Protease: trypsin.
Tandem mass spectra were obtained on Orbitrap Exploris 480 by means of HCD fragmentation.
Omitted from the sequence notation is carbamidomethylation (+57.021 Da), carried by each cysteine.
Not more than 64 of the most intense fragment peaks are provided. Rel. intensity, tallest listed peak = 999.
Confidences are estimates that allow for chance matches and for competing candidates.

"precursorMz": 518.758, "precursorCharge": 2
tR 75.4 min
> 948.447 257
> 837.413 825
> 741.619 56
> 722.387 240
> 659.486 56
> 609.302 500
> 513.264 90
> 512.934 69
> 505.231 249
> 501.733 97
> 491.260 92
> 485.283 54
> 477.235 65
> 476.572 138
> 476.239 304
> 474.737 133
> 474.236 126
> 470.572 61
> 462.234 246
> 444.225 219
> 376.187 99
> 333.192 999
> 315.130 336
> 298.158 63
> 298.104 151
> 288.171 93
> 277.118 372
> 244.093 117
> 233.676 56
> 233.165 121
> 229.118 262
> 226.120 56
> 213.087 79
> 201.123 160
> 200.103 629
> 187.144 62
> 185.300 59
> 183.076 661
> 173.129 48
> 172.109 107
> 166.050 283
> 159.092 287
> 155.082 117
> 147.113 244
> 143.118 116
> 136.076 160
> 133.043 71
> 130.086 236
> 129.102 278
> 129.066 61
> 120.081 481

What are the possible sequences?
AQDIFEWK (prob. 99%)

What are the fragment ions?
[(120.08, "imm. F"), (129.10, "y1-H2O"), (130.09, "y1-NH3"), (147.11, "y1"), (159.09, "imm. W"), (172.11, "a2"), (183.08, "b2-NH3"), (200.10, "b2"), (201.12, "int. DI-CO"), (229.12, "int. DI"), (244.09, "int. QD"), (277.12, "int. FE"), (298.10, "b3-NH3"), (315.13, "b3"), (333.19, "y2"), (376.19, "int. DIF"), (444.23, "y3-H2O"), (462.23, "y3"), (474.24, "y7-H2O 2+"), (474.74, "y7-H2O 2+ isotope"), (505.23, "int. DIFE"), (609.30, "y4"), (722.39, "y5"), (837.41, "y6"), (948.45, "y7-NH3")]

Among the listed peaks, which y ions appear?
y1, y2, y3, y4, y5 and y6.

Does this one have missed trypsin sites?
There are none.

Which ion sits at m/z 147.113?
m/z 147.113 represents y1, namely the last residue (K), charge 1+.

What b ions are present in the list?
b2 and b3.